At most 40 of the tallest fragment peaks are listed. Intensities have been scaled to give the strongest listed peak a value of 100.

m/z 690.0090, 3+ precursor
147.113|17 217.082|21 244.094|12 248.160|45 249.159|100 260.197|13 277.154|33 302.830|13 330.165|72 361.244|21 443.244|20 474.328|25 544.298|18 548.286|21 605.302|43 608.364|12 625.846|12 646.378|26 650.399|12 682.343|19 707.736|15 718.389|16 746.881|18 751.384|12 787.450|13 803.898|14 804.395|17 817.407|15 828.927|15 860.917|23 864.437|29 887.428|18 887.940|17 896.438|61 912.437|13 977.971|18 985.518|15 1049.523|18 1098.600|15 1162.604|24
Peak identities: y1 (147.113) | int(DQ) (244.094) | a2 (249.159) | b2 (277.154) | y5 (650.399) | y12-17^2+ (751.384) | y6 (787.450) | y13^2+ (817.407) | y14^2+ (860.917) | y15-64^2+ (864.437) | y15-18^2+ (887.428) | y15^2+ (896.438) | y16^2+ (977.971) | y8-64 (985.518) | y8 (1049.523) | y9-64 (1098.600) | y9 (1162.604)
Match: LYASDQEVLDM(ox)HSFLRK (very high)
Formula: C91H142N24O29S | Explained intensity: 46% | Bonds covered: 9 of 16 | Source protein: Protein PML (Pml, Q60953) | Taxon: Mus musculus | Residues whose order the peaks leave open: D5-V8, D10-M11, S13-R16

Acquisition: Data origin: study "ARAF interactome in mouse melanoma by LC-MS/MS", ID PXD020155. The sample analysed here came from Mus musculus. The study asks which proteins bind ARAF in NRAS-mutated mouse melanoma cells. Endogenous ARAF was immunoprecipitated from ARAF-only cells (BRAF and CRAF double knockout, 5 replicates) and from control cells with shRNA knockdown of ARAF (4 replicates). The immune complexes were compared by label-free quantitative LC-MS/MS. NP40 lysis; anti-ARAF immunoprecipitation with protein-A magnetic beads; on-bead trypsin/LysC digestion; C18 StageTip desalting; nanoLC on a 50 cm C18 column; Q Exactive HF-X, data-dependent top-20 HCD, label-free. Recorded for this sample: strain: NRAS-mutated mouse melanoma cells; material: cultured melanoma cells; medium: HAM F-12 with 10% fetal bovine serum; extract: anti-ARAF immunoprecipitation, on-bead tryptic digest. Protease for the digest: trypsin. Precursors were fragmented using HCD; instrument: Q Exactive HF-X.